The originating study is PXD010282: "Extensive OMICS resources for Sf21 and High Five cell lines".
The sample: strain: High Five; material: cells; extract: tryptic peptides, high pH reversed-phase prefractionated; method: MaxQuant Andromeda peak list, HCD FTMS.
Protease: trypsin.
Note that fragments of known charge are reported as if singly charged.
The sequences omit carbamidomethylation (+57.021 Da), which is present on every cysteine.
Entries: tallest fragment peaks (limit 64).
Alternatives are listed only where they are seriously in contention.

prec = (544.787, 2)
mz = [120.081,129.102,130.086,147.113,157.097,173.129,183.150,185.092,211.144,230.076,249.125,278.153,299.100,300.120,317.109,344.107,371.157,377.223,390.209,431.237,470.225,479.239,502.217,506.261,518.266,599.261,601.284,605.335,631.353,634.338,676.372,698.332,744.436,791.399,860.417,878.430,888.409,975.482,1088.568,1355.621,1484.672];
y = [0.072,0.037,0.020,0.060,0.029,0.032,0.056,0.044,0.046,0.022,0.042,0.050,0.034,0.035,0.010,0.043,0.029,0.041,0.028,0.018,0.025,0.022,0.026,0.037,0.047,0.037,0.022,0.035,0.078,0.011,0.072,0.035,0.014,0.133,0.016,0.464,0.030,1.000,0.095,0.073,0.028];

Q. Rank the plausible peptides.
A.
1) LPSDAVEVMK [firm]

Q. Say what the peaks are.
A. y9 975.48, y8 878.43, y7 791.40, precursor 1088.57, y6 676.37, y1 147.11, a2 183.15, y2 278.15, b2 211.14, int PS 185.09, y3 377.22, y4 506.26, y1-H2O 129.10, y5 605.34, int PSD 300.12, int PSDA 371.16, int PS-CO 157.10, int PSDAV 470.23, y9-H2O(2+) 479.24, y1-NH3 130.09, y8-H2O 860.42

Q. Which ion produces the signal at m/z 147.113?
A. What appears at m/z 147.113 is y1, namely the last residue (K), charge 1+.

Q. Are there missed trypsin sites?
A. Zero.

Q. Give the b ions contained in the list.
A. b2.

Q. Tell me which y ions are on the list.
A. y1, y2, y3, y4, y5, y6, y7, y8 and y9.